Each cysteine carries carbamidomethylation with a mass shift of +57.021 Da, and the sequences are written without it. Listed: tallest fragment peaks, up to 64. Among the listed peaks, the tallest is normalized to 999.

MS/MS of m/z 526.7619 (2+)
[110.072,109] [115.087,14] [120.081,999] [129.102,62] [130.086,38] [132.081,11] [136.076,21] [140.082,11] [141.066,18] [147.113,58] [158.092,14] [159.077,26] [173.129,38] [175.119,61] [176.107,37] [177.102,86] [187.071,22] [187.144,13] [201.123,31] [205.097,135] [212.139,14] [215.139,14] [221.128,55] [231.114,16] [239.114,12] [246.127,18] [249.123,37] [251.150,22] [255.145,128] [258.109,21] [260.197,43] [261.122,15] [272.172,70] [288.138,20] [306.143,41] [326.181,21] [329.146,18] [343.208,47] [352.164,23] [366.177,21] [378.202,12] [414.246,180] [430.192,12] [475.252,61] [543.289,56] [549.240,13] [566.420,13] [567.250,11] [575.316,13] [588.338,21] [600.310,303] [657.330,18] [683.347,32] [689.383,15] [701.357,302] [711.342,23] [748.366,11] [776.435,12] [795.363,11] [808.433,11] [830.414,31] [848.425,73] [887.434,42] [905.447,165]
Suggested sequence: FGFTGEAAPR (99%)
Modifications: none
Elemental formula: C48H69N13O14
Monoisotopic mass: 1051.5087 Da
Precursor error: +0.5 ppm
Matched intensity: 78%
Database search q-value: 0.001
Neutral mass: 1051.509 Da
Fragment assignments: 120.081: imm. F; 141.066: TG-H2O internal; 158.092: y1-NH3; 159.077: TG internal; 175.119: y1; 177.102: a2; 187.071: GE internal; 205.097: b2; 221.128: FT-CO internal; 231.114: FT-H2O internal; 249.123: FT internal; 255.145: y2-NH3; 258.109: GEA internal; 272.172: y2; 306.143: GFT internal; 326.181: y3-NH3; 329.146: GEAA internal; 343.208: y3; 352.164: b3; 414.246: y4; 543.289: y5; 600.310: y6; 683.347: y7-H2O; 701.357: y7; 830.414: y8-H2O; 848.425: y8; 887.434: y9-H2O; 905.447: y9

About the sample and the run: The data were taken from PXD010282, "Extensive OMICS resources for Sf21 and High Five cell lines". The study's record names Spodoptera frugiperda and Trichoplusia ni. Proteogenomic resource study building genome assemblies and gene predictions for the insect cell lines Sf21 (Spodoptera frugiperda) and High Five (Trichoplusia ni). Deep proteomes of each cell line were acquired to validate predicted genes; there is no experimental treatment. Recorded for this sample: strain: Sf21; material: cells; extract: tryptic peptides, high pH reversed-phase prefractionated; method: MaxQuant Andromeda peak list, HCD FTMS. Proteolysis was carried out with trypsin. These are deconvoluted peaks, so an ion of higher charge, the precursor included, can appear at its 1+ m/z.